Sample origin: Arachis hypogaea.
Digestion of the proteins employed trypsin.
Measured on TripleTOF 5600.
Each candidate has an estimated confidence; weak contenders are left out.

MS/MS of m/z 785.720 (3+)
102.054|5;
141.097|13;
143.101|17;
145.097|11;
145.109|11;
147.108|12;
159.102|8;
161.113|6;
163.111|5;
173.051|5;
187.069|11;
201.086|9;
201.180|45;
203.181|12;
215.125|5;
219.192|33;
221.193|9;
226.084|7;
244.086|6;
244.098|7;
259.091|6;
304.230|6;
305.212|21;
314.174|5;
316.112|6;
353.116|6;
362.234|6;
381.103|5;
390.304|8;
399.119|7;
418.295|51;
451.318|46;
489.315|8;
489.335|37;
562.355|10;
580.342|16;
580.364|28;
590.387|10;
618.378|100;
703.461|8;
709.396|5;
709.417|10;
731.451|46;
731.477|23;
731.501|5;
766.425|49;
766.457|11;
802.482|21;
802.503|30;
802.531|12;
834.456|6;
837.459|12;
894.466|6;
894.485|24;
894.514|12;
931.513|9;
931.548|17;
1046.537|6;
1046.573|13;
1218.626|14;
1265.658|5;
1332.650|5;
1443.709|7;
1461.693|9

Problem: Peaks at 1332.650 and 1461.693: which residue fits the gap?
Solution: Measured gap 129.043 versus residue mass 129.043: a match to glutamate (E).

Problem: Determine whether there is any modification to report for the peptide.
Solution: Yes, namely an iTRAQ 8-plex tag on the N-terminus and an iTRAQ 8-plex tag on K17.

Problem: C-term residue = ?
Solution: Lysine [K].

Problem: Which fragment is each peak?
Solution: y1 = 451.318 | y2 = 580.364 | y3 = 709.396 | y4 = 766.425 | y5 = 837.459 | y6 = 894.485 | b1 = 418.295 | b2 = 489.335 | b3 = 618.378 | b4 = 731.451 | b5 = 802.503 | b6 = 931.548 | b7 = 1046.573 | b9 = 1218.626 | b10 = 1332.650 | b11 = 1461.693 | y2-H2O = 562.355 | b11-H2O = 1443.709 | a1 = 390.304 | a3 = 590.387 | a4 = 703.461 | internal AE = 201.086 | internal EE = 259.091 | internal AEL = 314.174 | internal AED = 316.112 | imm(E) = 102.054 | cleaved tag = 305.212

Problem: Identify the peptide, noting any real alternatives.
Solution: (+304.21)-LAELAEDGDNEGAGEEK(+304.21)
Estimated confidence: confident